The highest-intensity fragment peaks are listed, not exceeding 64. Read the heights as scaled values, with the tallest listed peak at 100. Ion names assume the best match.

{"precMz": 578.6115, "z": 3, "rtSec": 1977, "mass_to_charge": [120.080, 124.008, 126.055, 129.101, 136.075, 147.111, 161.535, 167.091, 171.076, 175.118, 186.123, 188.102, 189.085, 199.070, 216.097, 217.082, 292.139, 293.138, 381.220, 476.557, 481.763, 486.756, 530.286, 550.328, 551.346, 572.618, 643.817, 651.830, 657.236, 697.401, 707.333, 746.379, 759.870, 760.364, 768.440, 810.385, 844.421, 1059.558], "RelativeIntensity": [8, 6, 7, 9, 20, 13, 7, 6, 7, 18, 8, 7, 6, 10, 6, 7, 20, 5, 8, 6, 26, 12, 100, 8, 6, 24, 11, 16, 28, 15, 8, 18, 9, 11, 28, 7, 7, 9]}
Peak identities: y1+ +R at 175.118, y4+ +VYI at 550.328, y5+ +F at 697.401, y6+ +A at 768.440, y7++ +H(cam) at 481.763, y8+ +P at 1059.558, y8++ at 530.286, y10++ +QD at 651.830, y12++ +SE at 759.870, b2+ +QS at 216.097, b2-NH3+ at 199.070, b6-H2O+ at 657.236, a2+ at 188.102, internal-SE-CO at 189.085, internal-SE at 217.082, internal-PH(cam) at 292.139, F immonium at 120.080, Y immonium at 136.075, y12++ M+1 at 760.364
Call: QSSEQDPH(cam)AFVYIR, good
Calculated monoisotopic mass: 1732.8169 Da
Error: -2.4 ppm
Explained intensity: 67%
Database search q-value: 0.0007
Source protein: Vitellogenin-6 (vit-6, P18948)
Taxon: Caenorhabditis elegans
Stretches of unproven order: Q1-S2, S3-E4, Q5-D6, V11-I13

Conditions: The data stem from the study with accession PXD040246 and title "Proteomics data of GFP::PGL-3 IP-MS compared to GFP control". The sample was obtained from Caenorhabditis elegans. Sample details: material: embryos; treatment: heat stress (26 °C); extract: GFP-Trap immunoprecipitation. Protease for the digest: trypsin. MS/MS on Orbitrap Exploris 480, fragmentation by HCD.